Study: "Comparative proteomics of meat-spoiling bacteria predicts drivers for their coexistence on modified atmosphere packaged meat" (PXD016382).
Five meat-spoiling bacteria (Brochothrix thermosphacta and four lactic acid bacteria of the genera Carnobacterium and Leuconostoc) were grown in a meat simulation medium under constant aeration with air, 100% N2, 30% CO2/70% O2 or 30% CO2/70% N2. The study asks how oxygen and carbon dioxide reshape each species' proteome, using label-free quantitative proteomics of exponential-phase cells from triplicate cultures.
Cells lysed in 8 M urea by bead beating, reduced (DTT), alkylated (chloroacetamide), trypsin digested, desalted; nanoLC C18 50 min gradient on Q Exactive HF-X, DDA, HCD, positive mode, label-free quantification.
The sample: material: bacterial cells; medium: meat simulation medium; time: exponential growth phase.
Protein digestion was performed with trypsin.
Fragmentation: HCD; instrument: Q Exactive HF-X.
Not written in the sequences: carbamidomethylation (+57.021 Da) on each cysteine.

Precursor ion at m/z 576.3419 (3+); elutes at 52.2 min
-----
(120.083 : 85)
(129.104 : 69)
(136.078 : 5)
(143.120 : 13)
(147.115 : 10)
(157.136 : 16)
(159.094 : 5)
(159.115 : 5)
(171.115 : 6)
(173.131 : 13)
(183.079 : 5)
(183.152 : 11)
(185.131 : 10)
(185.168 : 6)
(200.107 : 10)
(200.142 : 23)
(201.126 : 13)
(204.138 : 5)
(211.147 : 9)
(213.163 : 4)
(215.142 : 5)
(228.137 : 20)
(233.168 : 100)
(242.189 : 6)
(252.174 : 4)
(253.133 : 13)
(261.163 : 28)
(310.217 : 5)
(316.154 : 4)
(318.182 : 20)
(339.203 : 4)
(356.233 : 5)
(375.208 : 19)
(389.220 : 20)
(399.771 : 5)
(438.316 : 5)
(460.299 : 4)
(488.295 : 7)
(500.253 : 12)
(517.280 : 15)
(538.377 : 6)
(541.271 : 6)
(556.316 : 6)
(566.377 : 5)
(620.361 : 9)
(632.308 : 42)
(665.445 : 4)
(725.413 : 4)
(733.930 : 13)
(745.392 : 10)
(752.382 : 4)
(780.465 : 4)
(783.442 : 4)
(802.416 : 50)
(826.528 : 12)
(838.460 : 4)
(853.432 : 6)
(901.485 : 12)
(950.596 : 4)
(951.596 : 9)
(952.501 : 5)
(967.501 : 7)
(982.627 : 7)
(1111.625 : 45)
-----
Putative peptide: FINLKPIVGLDQAGGGK (prob. 99%)
Modified residues: none
Elemental formula: C79H131N21O22
Precursor error: +15.1 ppm
Backbone bonds with an ion: 14 of 16
From protein: DegV family protein (RAK27_03735, A0AAW9K3G5)
Protein positions: 503-519
Organism: Carnobacterium maltaromaticum
Residues whose order the peaks leave open: F1-I2, P6-I7
Assignments:
mz,ion
147.12,y(1)
204.14,y(2)
318.18,y(4)
389.22,y(5)
517.28,y(6)
632.31,y(7)
745.39,y(8)
802.42,y(9)
901.49,y(10)
1111.63,y(12)
556.32,y(12)^2
620.36,y(13)^2
261.16,b(2)
375.21,b(3)
488.30,b(4)
826.53,b(7)
982.63,b(9)
733.93,b(14)^2
129.10,y(1)-18
500.25,y(6)-17
725.41,b(14)-17^2
233.17,a(2)
460.30,a(4)
143.12,internal-GL-28
171.12,internal-GL
183.15,internal-PI-28
185.17,internal-IV-28
200.11,internal-QA
200.14,internal-IN-28
211.15,internal-PI
213.16,internal-IV
228.14,internal-IN
242.19,internal-LK
310.22,internal-PIV
356.23,internal-NLK
438.32,internal-KPIV
120.08,imm F